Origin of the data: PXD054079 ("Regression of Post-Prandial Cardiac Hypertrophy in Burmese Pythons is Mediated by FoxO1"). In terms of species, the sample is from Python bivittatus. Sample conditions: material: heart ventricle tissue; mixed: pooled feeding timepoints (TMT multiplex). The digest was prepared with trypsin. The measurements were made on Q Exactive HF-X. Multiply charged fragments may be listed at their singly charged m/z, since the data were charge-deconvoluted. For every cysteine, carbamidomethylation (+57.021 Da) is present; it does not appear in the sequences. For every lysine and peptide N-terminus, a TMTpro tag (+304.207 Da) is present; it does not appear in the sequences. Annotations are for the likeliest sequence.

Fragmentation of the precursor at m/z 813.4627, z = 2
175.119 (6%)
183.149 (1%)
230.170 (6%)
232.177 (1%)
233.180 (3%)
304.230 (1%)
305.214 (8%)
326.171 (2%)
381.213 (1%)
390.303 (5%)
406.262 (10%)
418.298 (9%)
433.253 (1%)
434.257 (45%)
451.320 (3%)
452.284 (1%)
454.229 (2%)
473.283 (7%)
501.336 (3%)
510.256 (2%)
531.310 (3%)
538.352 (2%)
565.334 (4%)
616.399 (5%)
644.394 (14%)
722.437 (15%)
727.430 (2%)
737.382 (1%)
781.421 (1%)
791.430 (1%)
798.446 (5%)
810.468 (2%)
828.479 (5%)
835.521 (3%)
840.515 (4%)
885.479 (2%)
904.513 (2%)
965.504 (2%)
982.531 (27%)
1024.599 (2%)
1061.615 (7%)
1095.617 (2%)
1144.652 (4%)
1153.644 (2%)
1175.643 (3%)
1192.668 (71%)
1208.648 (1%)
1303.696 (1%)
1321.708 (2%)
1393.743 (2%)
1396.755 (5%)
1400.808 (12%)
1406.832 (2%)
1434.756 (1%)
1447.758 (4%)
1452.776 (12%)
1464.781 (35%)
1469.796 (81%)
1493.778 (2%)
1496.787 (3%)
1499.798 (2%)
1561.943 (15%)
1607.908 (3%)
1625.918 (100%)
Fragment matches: y1+ 175.119, intact tag 305.214, internal PVE 326.171, internal PSPV 381.213, a1+ 406.262, b1+ 434.257, internal PVEQ 454.229, y4+ 473.283, internal PSPVE 510.256, b2+ 531.310, a3+ 616.399, b3+ 644.394, y7-NH3+ 781.421, y7+ 798.446, b5-H2O+ 810.468, b5+ 828.479, y8+ 885.479, y9-NH3+ 965.504, y9+ 982.531, b7+ 1024.599, y10+ 1095.617, b8+ 1153.644, y11-NH3+ 1175.643, y11+ 1192.668, precursor+ 1625.918
Peptide: EPLPSPVEQVAR
Confidence: 0.99
Also possible: n/a
Calculated mass: 1624.9109 Da; Mass error: -0.0 ppm; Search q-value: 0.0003; From protein: Titin (TTN, A0A9F5I8Y1); Position in protein: 443-454; Taxon: Python bivittatus; Observed mass: 1624.911 Da